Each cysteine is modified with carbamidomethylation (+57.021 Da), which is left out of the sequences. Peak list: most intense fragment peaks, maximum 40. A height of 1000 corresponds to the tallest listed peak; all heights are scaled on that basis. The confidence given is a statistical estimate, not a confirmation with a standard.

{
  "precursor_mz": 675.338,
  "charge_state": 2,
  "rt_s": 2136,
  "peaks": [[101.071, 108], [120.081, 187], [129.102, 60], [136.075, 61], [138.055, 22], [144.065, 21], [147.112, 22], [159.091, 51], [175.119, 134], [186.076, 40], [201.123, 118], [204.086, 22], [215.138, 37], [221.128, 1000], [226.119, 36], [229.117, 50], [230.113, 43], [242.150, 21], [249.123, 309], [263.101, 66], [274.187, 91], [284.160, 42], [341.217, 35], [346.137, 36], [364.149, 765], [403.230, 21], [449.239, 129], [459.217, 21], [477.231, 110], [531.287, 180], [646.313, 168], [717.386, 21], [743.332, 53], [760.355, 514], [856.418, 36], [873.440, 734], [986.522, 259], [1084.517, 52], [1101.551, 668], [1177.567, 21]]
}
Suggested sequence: TFDILNDQEVR
Probability: 99%
Calculated monoisotopic mass: 1348.6623 Da | Share of listed intensity explained: 91% | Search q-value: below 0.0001 | Measured neutral mass: 1348.661 Da
Ions assigned:
| m/z | ion |
|---|---|
| 101.071 | imm. Q |
| 120.081 | imm. F |
| 175.119 | y1 |
| 201.123 | internal DI-28 |
| 221.128 | a2 |
| 229.117 | internal DI |
| 249.123 | b2 |
| 263.101 | internal FD |
| 274.187 | y2 |
| 341.217 | internal ILN |
| 346.137 | b3-18 |
| 364.149 | b3 |
| 403.230 | y3 |
| 449.239 | a4 |
| 477.231 | b4 |
| 531.287 | y4 |
| 646.313 | y5 |
| 743.332 | y6-17 |
| 760.355 | y6 |
| 856.418 | y7-17 |
| 873.440 | y7 |
| 986.522 | y8 |
| 1084.517 | y9-17 |
| 1101.551 | y9 |

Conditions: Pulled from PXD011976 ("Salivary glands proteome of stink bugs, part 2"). The sample originates from Nezara viridula. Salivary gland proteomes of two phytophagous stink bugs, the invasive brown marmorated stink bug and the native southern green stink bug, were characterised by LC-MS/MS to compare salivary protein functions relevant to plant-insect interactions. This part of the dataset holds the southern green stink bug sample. Protein cleavage by trypsin. For these measurements the instrument was Q Exactive Plus.